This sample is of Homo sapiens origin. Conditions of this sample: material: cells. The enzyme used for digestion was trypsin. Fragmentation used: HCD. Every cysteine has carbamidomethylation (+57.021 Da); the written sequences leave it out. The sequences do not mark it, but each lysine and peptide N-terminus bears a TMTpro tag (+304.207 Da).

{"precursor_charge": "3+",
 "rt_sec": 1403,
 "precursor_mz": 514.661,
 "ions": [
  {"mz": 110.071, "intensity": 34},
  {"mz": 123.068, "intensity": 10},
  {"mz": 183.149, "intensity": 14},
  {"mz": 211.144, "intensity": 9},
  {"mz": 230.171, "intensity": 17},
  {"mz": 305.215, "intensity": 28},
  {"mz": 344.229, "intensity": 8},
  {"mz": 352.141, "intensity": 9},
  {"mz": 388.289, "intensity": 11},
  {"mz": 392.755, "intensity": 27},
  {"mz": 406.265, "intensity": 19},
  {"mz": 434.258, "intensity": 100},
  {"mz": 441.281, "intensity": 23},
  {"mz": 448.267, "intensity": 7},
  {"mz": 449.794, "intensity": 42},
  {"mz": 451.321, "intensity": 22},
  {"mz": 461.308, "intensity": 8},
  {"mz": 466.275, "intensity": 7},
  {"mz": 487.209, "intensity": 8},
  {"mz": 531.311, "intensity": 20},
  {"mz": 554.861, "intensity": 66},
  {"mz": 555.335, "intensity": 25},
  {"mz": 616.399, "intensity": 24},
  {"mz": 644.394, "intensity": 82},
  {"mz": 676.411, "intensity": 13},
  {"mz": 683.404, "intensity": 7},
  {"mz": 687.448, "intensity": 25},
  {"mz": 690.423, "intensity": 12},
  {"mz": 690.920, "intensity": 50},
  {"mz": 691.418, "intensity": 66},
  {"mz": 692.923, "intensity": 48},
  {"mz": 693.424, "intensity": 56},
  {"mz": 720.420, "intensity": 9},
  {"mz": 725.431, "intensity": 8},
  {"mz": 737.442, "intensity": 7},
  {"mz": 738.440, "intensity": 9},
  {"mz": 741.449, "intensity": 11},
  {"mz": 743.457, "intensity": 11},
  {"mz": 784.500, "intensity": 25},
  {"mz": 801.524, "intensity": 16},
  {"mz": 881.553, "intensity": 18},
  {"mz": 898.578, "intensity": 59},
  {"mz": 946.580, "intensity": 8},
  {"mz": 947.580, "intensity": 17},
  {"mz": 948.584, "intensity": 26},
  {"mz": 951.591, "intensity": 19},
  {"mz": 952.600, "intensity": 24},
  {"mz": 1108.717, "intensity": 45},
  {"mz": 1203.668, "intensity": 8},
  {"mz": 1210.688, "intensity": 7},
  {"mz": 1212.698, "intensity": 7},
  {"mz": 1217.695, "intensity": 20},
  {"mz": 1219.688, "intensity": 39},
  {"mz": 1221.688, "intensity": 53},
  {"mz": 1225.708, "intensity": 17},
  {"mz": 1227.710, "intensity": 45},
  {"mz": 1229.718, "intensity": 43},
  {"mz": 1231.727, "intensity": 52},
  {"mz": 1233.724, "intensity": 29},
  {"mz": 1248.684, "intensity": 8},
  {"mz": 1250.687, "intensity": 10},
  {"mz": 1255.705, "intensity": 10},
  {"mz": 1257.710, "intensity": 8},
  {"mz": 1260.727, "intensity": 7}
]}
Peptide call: EPLPPPRK (prob. 99%)
Intensity explained: 44%; Bonds covered: 5 of 7; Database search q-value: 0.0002; Precursor neutral mass: 1540.961 Da; Residues the ladder does not order: P5-R7
Peak identities:
451.321	y1
801.524	y4
898.578	y5
449.794	y5(2+)
1108.717	y7
554.861	y7(2+)
434.258	b1
531.311	b2
644.394	b3
741.449	b4
687.448	y3-NH3
344.229	y3-NH3(2+)
784.500	y4-NH3
392.755	y4-NH3(2+)
881.553	y5-NH3
441.281	y5-NH3(2+)
406.265	a1
616.399	a3
183.149	internal PL-CO
211.144	internal PL
448.267	internal PPPR
305.215	whole tag